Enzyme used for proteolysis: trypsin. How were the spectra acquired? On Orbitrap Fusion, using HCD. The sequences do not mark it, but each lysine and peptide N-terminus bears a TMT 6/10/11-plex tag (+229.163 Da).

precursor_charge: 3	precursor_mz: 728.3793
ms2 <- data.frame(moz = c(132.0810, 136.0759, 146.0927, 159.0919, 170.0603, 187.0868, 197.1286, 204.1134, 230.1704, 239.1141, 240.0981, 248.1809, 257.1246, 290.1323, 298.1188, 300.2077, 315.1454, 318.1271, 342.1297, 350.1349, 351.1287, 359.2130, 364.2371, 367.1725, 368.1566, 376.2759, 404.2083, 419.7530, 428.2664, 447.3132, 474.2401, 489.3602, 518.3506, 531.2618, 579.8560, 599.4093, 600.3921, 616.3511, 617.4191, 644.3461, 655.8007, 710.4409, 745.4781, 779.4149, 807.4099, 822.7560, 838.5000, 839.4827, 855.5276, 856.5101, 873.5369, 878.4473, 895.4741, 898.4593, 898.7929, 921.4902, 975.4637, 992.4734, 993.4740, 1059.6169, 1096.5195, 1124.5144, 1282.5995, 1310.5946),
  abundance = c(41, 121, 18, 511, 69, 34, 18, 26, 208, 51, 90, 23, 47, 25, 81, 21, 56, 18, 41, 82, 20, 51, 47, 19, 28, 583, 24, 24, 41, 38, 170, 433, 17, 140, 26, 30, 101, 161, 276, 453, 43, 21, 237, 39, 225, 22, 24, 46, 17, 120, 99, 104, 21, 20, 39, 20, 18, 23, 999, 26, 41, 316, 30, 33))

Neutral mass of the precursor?
In daltons, 2182.116, from (m/z − 1.00728) × 3.

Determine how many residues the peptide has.
Residue count: 14.

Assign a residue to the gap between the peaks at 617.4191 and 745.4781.
The separation is 128.0590, consistent with glutamine (Q) at residue mass 128.0586.

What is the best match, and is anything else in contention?
EDGIYADMWQQQLK
Reliability: secure

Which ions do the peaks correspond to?
993.4740 = b7, 376.2759 = y1, 159.0919 = Imm-W, 644.3461 = b4, 489.3602 = y2, 1124.5144 = b8, 617.4191 = y3, 745.4781 = y4, 807.4099 = b5, 230.1704 = tag ion, 474.2401 = b2, 616.3511 = a4, 531.2618 = b3, 136.0759 = Imm-Y, 856.5101 = y5-NH3, 878.4473 = b6, 600.3921 = y3-NH3, 873.5369 = y5, 350.1349 = int YAD, 315.1454 = int WQ, 359.2130 = b1, 257.1246 = int QQ, 1096.5195 = a8, 779.4149 = a5, 1310.5946 = b9, 1282.5995 = a9, 599.4093 = y3-H2O, 1059.6169 = y6, 290.1323 = int MW-CO, 318.1271 = int MW, 975.4637 = b7-H2O

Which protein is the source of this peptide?
ATP-binding cassette sub-family B member 6 (Hmt-1, Q9VF20), residues 801 to 814.

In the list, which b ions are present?
b1, b2, b3, b4, b5, b6, b7, b8 and b9.

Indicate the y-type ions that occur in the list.
y1, y2, y3, y4, y5 and y6.

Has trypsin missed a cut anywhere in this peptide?
It has none.